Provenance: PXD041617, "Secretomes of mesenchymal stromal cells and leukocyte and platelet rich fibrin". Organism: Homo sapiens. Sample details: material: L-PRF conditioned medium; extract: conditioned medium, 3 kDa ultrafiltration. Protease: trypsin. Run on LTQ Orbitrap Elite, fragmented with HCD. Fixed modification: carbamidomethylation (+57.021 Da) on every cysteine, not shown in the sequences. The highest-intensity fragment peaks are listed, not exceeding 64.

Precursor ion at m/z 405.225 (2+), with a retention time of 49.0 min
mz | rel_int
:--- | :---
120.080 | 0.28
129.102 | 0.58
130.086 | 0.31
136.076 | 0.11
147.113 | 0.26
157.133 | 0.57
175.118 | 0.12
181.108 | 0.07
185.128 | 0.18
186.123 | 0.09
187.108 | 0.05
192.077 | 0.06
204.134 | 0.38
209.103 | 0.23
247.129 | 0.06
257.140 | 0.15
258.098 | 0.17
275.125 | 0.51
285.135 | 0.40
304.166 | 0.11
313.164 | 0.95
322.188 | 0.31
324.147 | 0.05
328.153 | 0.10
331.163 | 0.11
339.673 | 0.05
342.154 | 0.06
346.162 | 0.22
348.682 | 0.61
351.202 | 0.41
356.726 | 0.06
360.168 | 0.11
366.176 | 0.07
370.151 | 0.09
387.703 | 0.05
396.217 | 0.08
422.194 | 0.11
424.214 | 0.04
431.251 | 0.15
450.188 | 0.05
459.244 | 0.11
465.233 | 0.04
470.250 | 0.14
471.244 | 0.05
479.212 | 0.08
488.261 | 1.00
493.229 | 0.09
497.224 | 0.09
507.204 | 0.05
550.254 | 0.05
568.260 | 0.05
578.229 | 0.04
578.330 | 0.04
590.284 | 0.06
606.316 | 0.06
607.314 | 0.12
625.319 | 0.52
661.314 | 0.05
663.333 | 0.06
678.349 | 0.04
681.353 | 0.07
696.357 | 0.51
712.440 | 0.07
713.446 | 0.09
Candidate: LAHHFGK [confident]
Molecular formula: C38H56N12O8; Monoisotopic mass: 808.4344 Da; Intensity explained: 81%; Backbone bonds with an ion: 6 of 6; Protein match: Hemoglobin subunit beta (HBB, P68871); Protein's organism: Homo sapiens; Observed mass: 808.435 Da; Cleavage: one end was not made by the enzyme
Assignments:
mz,ion
147.113,y1
204.134,y2
351.202,y3
488.261,y4
625.319,y5
313.164,y5++
696.357,y6
348.682,y6++
185.128,b2
322.188,b3
459.244,b4
606.316,b5
663.333,b6
129.102,y1-H2O
130.086,y1-NH3
186.123,y2-H2O
187.108,y2-NH3
470.250,y4-H2O
157.133,a2
431.251,a4
396.217,p-H2O++
181.108,int AH-CO
209.103,int AH
247.129,int HH-CO
257.140,int HF-CO
275.125,int HH
285.135,int HF
342.154,int HFG
346.162,int AHH
422.194,int HHF
479.212,int HHFG
493.229,int AHHF
120.080,imm F